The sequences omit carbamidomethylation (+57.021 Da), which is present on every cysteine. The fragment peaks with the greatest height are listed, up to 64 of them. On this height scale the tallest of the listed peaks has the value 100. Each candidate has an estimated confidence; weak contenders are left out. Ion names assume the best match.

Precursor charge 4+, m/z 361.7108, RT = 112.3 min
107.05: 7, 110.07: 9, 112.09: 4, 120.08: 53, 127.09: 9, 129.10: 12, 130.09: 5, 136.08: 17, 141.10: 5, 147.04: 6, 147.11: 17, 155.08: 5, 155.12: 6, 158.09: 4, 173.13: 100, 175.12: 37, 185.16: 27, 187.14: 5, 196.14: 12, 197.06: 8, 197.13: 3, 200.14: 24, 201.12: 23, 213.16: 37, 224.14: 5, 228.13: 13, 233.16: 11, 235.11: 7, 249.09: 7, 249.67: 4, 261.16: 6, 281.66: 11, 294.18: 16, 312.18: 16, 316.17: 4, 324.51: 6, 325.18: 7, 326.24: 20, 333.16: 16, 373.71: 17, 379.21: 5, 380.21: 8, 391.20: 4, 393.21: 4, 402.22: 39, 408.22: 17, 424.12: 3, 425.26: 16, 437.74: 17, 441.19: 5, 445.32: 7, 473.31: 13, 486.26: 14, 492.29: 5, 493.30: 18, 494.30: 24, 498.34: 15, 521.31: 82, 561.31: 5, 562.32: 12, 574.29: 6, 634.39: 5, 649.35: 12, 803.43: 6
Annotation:
110.07	imm(H)
112.09	imm(R-NH3)
120.08	imm(F)
127.09	int. GP-CO
155.08	int. GP
158.09	y1-NH3
175.12	y1
185.16	a2
213.16	b2
233.16	int. IF-CO
261.16	int. IF
281.66	y4 2+
312.18	y2
316.17	y5-H2O 2+
324.51	y9 3+
325.18	y5 2+
326.24	b3
373.71	y6 2+
393.21	y7-H2O 2+
402.22	y7 2+
425.26	y3
437.74	y8 2+
445.32	a4
473.31	b4
486.26	y9 2+
562.32	y4
649.35	y5
803.43	y7
Peptide call: LVIFPAGPSHIHR [99%]
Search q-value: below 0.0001; Measured neutral mass: 1442.814 Da

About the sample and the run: Recorded for this sample: organism: Synechococcus; treatment: cyanophage infection. The protein sample was treated with trypsin for digestion. Fragmentation was carried out by HCD, with Q Exactive as the instrument.